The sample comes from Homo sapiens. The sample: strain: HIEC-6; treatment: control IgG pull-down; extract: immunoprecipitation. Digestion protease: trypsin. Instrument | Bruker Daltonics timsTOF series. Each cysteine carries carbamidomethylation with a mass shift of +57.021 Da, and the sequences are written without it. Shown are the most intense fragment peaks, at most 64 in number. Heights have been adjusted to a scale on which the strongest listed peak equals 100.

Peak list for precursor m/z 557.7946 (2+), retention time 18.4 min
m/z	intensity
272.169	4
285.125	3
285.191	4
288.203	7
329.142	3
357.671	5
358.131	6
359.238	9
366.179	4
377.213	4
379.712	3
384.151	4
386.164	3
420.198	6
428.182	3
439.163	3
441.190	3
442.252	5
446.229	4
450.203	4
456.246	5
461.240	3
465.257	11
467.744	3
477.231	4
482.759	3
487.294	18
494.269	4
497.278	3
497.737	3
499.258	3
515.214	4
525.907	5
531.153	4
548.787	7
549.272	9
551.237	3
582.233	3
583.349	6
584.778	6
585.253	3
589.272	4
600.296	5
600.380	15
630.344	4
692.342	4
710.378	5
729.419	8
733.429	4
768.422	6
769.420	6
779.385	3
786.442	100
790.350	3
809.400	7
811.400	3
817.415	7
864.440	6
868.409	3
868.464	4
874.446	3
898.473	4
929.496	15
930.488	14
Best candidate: GGAE(+14.02)GELQALR
Posterior probability: 0.90
Modifications: methylation on E4 | Molecular formula: C46H79N15O17 | Calculated monoisotopic mass: 1113.5778 Da | Error: -2.9 ppm | Share of listed intensity explained: 53% | Cleavages seen: 7 of 10 | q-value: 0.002
Interpreted peaks:
786.442,y7
487.294,y4
600.380,y5
929.496,y8
465.257,y8(2+)
549.272,parent-17(2+)
359.238,y3
729.419,y6
288.203,y2
548.787,parent-18(2+)
769.420,y7-17
583.349,y5-17
768.422,y7-18
456.246,y8-18(2+)
386.164,b5
329.142,b4